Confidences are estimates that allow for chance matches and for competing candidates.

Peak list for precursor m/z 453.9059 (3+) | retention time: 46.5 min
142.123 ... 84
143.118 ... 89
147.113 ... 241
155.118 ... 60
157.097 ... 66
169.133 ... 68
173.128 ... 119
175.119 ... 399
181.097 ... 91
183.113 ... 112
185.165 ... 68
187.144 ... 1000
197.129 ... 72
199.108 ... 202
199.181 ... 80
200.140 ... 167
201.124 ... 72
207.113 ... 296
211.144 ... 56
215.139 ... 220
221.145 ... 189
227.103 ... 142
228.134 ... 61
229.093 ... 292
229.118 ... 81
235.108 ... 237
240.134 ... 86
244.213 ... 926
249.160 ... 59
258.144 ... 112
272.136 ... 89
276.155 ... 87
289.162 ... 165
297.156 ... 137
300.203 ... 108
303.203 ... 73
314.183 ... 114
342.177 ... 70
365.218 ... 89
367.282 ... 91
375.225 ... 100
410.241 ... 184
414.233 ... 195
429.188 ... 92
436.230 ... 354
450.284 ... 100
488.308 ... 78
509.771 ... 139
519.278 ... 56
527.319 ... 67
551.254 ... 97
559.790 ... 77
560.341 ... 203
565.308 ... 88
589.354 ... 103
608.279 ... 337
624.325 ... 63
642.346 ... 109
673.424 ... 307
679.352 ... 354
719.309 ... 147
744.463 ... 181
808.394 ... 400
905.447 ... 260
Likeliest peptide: GGNILPENDFKR
Probability: 99%
Modified residues: none; Chemical formula: C59H94N18O19; Cleavages seen: 8 of 11; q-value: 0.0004; From protein: Serine/threonine-protein phosphatase (EHI_006050, C4M2N9); Location: 12-23; Neutral mass: 1358.696 Da
Ion assignments: y1 (175.119); b3 (229.093); a4 (314.183); b4 (342.177); y3 (450.284); y8 2+ (509.771); y4 (565.308); y5 (679.352); y6 (808.394); y7 (905.447)

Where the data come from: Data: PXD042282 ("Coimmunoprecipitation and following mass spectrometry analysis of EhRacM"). The sample was obtained from Entamoeba histolytica HM-1:IMSS. Conditions of this sample: strain: HM-1:IMSS; material: trophozoites; genotype: HA-EhRacM overexpression; treatment: DSP crosslinking; medium: BIS medium; extract: anti-HA co-immunoprecipitation eluate. Peptides were produced with trypsin as the protease. Run on Orbitrap Fusion Lumos.